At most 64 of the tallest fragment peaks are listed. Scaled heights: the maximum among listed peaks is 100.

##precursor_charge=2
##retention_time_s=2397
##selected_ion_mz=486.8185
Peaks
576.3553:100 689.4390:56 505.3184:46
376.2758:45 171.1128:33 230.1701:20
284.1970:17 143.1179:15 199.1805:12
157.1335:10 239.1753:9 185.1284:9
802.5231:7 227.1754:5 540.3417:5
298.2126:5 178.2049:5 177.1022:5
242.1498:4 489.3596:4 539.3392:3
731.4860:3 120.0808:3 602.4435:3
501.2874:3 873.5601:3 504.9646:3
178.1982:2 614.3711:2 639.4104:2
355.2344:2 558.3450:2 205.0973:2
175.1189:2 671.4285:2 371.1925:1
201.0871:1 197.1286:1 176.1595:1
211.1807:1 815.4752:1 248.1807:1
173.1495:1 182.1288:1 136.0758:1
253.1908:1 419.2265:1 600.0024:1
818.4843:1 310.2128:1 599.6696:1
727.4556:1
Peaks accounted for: y1 376.2758; y2 505.3184; y3 576.3553; y4 689.4390; y5 802.5231; y6 873.5601; b2 171.1128; b3 284.1970; y3-H2O 558.3450; y4-H2O 671.4285; a2 143.1179; int AI-CO 157.1335; int AI 185.1284; int IL-CO 199.1805; int AE 201.0871; int IL 227.1754; int AIL 298.2126; intact tag 230.1701
Match: VAILAEK(+229.16) (high, 99%)
Mods: a TMT 6/10/11-plex tag on K7 | Mass error: +0.6 ppm | Share of listed intensity explained: 83% | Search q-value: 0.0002 | Measured neutral mass: 971.622 Da

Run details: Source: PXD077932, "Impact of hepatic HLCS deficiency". The origin of the sample is Mus musculus. Sample details: run type: fraction series; material: liver; genotype: Hlcs floxed; time: 24 h fasted; tmt mix: eGFP-injected control and iCre-injected Hlcs liver knockout; fraction: 14. Proteolytic enzyme: trypsin. Fragmentation: HCD; instrument: Orbitrap Fusion Lumos.